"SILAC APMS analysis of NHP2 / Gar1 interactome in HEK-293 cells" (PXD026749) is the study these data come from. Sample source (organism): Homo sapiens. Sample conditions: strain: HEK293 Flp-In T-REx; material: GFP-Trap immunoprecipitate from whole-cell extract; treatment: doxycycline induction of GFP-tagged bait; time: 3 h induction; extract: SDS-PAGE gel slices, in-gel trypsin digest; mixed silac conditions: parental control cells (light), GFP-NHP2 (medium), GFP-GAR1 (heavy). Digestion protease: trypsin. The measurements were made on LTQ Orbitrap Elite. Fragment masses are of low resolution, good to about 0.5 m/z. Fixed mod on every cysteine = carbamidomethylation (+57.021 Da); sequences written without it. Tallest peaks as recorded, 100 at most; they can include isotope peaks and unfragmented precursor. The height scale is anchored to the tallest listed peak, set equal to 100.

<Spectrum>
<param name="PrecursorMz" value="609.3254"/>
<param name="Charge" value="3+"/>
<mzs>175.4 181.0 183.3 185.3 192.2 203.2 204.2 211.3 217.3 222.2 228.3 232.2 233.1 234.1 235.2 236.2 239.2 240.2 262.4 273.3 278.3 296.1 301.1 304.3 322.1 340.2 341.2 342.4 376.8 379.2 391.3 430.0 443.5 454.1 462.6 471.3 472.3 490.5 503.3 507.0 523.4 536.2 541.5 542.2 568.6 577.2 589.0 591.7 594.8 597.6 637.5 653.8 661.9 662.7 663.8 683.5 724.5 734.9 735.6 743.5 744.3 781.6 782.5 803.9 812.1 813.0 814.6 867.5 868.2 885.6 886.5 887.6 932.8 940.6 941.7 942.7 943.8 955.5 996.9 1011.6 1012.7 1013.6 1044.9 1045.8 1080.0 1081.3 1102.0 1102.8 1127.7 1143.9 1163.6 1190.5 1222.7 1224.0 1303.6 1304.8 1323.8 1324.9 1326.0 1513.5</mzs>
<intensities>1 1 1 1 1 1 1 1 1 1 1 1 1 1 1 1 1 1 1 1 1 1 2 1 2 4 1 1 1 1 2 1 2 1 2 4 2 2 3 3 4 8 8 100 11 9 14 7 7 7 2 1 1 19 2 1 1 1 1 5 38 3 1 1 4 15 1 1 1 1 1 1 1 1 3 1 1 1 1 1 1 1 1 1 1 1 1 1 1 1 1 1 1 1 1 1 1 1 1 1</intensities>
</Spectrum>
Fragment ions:
523.4,y4
781.6,y7 +GSN
941.7,y8 +C
471.3,y8++
507.0,y9++ +A
662.7,y12++ +TPL
744.3,y13++ +Y
542.2,y14+++ +H
340.2,b3 +TTH
503.3,b4 +Y
462.6,y8-H2O++
536.2,y14-H2O+++
782.5,y7 13C
942.7,y8 13C
ID: TTHYTPLACGSNPLK[+4.0251]R[+6.0201]
Match confidence: 99%
Backbone bonds with an ion: 7 of 15; Taxon: Homo sapiens; Precursor neutral mass: 1824.954 Da; Order not fixed by the main ion series: T5-L7, G10-N12, P13-R16